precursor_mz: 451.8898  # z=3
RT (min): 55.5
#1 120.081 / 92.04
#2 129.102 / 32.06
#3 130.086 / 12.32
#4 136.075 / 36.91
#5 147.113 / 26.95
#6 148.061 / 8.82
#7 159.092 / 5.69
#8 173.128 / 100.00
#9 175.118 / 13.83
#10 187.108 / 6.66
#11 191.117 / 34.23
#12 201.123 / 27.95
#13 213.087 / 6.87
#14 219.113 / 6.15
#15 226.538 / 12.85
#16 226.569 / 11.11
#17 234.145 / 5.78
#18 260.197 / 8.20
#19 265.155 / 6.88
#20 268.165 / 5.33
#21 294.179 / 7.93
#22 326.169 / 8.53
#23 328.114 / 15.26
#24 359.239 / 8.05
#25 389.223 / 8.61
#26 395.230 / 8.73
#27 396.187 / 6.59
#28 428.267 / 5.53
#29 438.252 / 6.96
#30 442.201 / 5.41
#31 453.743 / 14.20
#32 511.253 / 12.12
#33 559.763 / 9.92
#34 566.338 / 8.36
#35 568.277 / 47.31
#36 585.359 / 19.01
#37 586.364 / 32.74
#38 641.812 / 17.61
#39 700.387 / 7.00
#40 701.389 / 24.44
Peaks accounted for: 175.118 (y1) | 359.239 (y3) | 389.223 (y6^2+) | 453.743 (y7^2+) | 511.253 (y8^2+) | 568.277 (y9^2+) | 641.812 (y10^2+) | 219.113 (b2) | 559.763 (y9-NH3^2+) | 191.117 (a2) | 120.081 (immonium F)
Candidates:
1) AFNDEFRDALR | 99%
Modifications: none
Calculated monoisotopic mass: 1352.6473 Da
Error: +0.2 ppm
Matched intensity: 36%
Source protein: pullulanase (Ferpe_1793, H9UEA3)
Protein's organism: Fervidobacterium pennivorans
Neutral mass: 1352.648 Da
Order not fixed by the main ion series: F6-D8, A9-L10

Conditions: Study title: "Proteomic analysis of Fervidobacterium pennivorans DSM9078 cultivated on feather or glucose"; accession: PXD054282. The sample analysed here came from Fervidobacterium pennivorans DSM 9078. Sample conditions: strain: DSM 9078; genome: CP003260. The enzyme used for digestion was trypsin. These spectra were measured on Orbitrap Exploris 480.